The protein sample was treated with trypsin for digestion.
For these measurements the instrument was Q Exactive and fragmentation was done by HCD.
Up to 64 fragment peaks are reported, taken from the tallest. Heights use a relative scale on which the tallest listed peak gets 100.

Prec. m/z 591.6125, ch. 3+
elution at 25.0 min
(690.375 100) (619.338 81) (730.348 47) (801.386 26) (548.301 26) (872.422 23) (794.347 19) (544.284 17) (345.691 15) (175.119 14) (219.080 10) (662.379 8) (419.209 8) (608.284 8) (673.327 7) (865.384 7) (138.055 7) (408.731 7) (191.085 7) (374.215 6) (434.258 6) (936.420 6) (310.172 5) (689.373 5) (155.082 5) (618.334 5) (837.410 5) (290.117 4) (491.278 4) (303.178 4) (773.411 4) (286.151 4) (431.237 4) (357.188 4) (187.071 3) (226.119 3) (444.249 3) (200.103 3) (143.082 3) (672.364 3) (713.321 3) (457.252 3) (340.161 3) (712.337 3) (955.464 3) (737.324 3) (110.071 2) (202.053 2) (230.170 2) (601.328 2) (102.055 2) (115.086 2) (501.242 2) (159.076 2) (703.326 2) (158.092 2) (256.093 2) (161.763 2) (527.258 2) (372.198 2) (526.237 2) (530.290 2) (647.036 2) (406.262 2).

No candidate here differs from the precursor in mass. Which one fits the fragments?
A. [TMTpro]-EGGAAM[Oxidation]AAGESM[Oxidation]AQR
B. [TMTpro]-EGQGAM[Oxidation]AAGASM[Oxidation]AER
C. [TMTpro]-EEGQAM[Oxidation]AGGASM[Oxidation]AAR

(A)
b and y ions matched: 14 for A, 5 for B and 3 for C.

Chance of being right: 99%
Peak assignments:
- 102.055: Imm-E
- 115.086: int AA-CO
- 143.082: int AA
- 158.092: y1-NH3
- 159.076: int GE-CO
- 175.119: y1
- 187.071: int GE
- 191.085: int AM[Oxidation]-CO
- 200.103: int AQ
- 219.080: int AM[Oxidation]
- 286.151: y2-NH3
- 290.117: int AAM[Oxidation]
- 303.178: y2
- 357.188: y3-NH3
- 374.215: y3
- 406.262: a1
- 434.258: b1
- 457.252: y4-CH4SO
- 491.278: b2
- 530.290: b3-H2O
- 544.284: y5-CH4SO
- 548.301: b3
- 601.328: b4-H2O
- 608.284: y5
- 619.338: b4
- 662.379: a5
- 672.364: b5-H2O
- 673.327: y6-CH4SO
- 690.375: b5
- 730.348: y7-CH4SO
- 737.324: y6
- 773.411: b6-CH4SO
- 794.347: y7
- 801.386: y8-CH4SO
- 837.410: b6
- 865.384: y8
- 872.422: y9-CH4SO
- 936.420: y9